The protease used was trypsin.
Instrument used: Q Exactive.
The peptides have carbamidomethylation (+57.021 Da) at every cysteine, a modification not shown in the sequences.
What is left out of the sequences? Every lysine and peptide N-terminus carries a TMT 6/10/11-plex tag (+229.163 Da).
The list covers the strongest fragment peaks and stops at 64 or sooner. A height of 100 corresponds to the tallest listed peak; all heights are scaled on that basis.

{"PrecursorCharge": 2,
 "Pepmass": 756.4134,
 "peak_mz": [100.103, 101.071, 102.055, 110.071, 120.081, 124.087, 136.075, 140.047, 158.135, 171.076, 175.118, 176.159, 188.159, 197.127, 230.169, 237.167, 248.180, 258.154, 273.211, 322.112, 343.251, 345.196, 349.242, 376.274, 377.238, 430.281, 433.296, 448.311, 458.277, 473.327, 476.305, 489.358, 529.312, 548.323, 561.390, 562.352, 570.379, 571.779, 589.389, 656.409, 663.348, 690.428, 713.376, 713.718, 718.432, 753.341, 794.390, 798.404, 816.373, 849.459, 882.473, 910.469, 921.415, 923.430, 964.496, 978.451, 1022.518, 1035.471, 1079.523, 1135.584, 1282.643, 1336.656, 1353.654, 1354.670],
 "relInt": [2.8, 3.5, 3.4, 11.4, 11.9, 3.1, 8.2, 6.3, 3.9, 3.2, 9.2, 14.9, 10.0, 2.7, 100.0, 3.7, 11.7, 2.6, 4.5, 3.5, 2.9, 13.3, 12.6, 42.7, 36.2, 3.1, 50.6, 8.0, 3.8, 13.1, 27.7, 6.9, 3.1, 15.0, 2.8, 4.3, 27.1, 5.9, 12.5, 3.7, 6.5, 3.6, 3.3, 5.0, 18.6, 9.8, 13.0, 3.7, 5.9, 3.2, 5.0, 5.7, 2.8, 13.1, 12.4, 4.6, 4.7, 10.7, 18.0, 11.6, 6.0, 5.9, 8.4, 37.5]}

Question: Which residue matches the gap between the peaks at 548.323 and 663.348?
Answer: They sit 115.025 apart, and that matches aspartate (D) (residue mass 115.027).

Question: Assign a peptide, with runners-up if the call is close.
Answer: FVLEMDDGK
How sure: 99%

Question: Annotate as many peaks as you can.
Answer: immonium E 102.055 | immonium F 120.081 | tag ion 230.169 | a1 349.242 | y1 376.274 | b1 377.238 | y2 433.296 | a2 448.311 | b2 476.305 | y3 548.323 | a3 561.390 | b3 589.389 | y4 663.348 | b4 718.432 | y5 794.390 | y6 923.430 | b6 964.496 | b7 1079.523 | y8 1135.584

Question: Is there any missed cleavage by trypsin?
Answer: Missed sites: 0.

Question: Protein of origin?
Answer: Fibronectin type-III domain-containing protein (NEMVEDRAFT_v1g243939, A7SAC4), residues 595 to 603.

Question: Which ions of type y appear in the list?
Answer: y1, y2, y3, y4, y5, y6 and y8.